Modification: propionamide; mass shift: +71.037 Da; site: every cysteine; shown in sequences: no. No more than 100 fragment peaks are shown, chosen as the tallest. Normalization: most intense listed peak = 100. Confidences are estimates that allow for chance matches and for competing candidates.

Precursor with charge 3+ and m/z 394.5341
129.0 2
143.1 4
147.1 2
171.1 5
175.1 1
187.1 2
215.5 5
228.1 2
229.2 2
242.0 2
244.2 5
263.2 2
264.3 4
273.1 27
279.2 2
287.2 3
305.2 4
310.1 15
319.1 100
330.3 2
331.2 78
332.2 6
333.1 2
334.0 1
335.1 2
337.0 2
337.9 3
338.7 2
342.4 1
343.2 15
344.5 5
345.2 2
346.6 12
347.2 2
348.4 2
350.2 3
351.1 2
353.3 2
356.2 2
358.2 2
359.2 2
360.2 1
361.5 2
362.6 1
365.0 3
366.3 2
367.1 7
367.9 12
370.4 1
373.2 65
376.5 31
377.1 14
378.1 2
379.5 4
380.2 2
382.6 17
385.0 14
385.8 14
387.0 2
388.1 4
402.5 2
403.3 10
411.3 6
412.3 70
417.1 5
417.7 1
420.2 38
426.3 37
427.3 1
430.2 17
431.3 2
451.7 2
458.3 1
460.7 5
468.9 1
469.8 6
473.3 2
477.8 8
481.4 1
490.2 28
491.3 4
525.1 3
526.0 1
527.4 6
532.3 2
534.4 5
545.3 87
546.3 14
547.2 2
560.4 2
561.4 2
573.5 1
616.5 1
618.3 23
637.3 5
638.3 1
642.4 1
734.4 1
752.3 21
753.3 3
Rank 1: KVDFM(+15.99)DVSPK (prob. 99%)
Modifications: oxidation on M5; Molecular formula: C52H84N12O17S; Calculated mass: 1180.5798 Da; Explained intensity: 66%; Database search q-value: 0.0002; Residues the ladder does not order: K1-V2, P9-K10
Assigned peaks: y1-H2O 129.0 | b2 228.1 | y2 244.2 | y5++ 273.1 | b5-H2O++ 310.1 | b5++ 319.1 | y3 331.2 | b3 343.2 | y6++ 346.6 | b6-H2O++ 367.9 | b6++ 376.5 | y4-H2O 412.3 | y7++ 420.2 | b7++ 426.3 | y4 430.2 | y4 isotope 431.3 | y8++ 477.8 | b4 490.2 | b4 isotope 491.3 | y5 545.3 | y5 isotope 546.3 | b5 637.3 | b5 isotope 638.3 | b6 752.3 | b6 isotope 753.3

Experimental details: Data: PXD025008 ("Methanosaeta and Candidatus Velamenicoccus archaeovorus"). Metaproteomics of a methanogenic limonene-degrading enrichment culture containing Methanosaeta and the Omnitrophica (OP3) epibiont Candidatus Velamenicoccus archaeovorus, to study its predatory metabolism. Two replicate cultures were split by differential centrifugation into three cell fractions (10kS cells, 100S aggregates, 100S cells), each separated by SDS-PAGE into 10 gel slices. Recorded for this sample: run type: fraction series; organism: Methanosaeta and Candidatus Velamenicoccus archaeovorus (enrichment culture); material: cells; medium: methanogenic medium with limonene as carbon source; extract: 10 000 S pellet (10kS cells); fraction: gel slice 02. The protease used was trypsin. Fragment spectra were generated by CID and measured on LTQ Orbitrap Velos. Expect fragment mass errors of up to 0.5 m/z.